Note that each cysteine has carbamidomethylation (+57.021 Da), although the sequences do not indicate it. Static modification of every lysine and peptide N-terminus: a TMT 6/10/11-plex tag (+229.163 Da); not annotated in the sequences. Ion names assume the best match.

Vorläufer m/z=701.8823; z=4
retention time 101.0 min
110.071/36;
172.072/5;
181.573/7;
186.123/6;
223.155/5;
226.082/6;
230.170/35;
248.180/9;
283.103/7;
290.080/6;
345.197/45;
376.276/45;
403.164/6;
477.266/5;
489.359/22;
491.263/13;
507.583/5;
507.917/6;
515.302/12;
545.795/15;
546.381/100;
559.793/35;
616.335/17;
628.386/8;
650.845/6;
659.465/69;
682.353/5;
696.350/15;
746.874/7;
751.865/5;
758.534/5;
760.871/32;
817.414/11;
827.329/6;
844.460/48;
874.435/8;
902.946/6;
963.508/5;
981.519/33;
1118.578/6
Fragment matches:
376.28	y1
489.36	y2
546.38	y3
659.47	y4
758.53	y5
345.20	b1
515.30	b3
628.39	b4
844.46	b6
981.52	b7
491.26	b7^2
1118.58	b8
559.79	b8^2
616.34	b9^2
696.35	b10^2
760.87	b11^2
507.58	b11^3
817.41	b12^2
874.44	b13^2
902.95	b14^2
963.51	b7-H2O
751.87	b11-H2O^2
172.07	int(NG)
290.08	int(CE)
403.16	int(ICE)
110.07	immonium H
230.17	tag ion
507.92	b11^3 M+1
Best match: N[Deamidated]GLLTDHHICEINGQNVIGLK, almost certain, 99%
PTMs: deamidation on N1; Chemical formula: C116[13C]8H204N32[15N]2O37S; Precursor mass error: -2.0 ppm; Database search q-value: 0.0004

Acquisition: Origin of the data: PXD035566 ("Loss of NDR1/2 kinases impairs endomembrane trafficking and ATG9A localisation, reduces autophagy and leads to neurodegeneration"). Sample: Mus musculus. The sample: strain: C57BL/6J background; material: hippocampus; time: postnatal day 20; extract: total proteome (phospho-enrichment flow-through), high-pH reversed-phase fraction; tmt mix: 5 control and 5 Ndr1/2 double knockout hippocampi; fraction: high-pH fraction 4. The proteins underwent trypsin digestion. Instrument: Orbitrap Eclipse, HCD.